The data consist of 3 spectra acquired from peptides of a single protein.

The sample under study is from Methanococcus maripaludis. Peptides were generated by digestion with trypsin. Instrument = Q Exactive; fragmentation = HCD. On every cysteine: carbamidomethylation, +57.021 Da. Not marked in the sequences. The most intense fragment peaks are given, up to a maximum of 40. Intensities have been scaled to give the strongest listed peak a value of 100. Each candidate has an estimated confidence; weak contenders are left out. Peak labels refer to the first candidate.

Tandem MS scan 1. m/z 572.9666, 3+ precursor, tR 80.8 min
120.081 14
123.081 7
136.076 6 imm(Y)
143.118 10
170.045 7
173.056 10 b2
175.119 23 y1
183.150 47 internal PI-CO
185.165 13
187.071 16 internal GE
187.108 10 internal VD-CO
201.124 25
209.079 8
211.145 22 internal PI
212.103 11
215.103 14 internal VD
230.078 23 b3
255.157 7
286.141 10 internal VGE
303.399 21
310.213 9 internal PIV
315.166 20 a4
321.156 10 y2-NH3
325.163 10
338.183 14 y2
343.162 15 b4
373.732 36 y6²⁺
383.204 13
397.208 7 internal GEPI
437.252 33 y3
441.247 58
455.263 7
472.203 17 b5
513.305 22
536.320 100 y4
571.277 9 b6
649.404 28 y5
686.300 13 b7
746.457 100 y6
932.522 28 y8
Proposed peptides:
  DGGIEVDVGEPIVVYR: very strong

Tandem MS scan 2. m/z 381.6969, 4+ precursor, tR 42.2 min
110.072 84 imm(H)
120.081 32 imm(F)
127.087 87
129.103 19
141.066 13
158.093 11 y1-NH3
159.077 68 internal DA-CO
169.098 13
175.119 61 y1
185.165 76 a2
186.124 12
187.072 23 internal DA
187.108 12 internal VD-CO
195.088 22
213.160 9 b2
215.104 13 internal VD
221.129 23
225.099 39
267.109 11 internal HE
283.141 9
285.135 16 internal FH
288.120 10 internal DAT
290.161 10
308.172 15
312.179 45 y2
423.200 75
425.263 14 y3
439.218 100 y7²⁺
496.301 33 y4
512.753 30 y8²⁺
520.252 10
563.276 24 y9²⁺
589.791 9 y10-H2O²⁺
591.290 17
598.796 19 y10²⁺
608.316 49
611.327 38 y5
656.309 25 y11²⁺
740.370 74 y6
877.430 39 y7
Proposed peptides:
  LVDATFHEDAIHR: very strong

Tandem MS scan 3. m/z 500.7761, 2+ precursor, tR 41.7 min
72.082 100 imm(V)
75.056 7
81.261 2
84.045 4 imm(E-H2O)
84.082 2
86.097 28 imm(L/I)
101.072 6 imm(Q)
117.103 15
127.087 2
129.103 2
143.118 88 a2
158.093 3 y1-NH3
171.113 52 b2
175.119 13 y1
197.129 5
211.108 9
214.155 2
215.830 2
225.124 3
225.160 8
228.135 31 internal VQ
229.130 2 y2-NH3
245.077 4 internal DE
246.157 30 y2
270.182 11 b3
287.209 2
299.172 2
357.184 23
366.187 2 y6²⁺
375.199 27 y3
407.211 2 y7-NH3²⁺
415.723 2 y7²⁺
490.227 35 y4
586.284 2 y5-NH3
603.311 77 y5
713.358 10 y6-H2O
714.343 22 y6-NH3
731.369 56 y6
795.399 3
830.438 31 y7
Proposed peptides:
  GIVQLDEAR: very strong

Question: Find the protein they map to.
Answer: Elongation factor 2 (fusA, Q6LXI2).

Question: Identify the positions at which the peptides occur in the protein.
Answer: DGGIEVDVGEPIVVYR (455-470), GIVQLDEAR (556-564), LVDATFHEDAIHR (592-604).

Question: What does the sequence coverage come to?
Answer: 38 of its 727 residues (5%).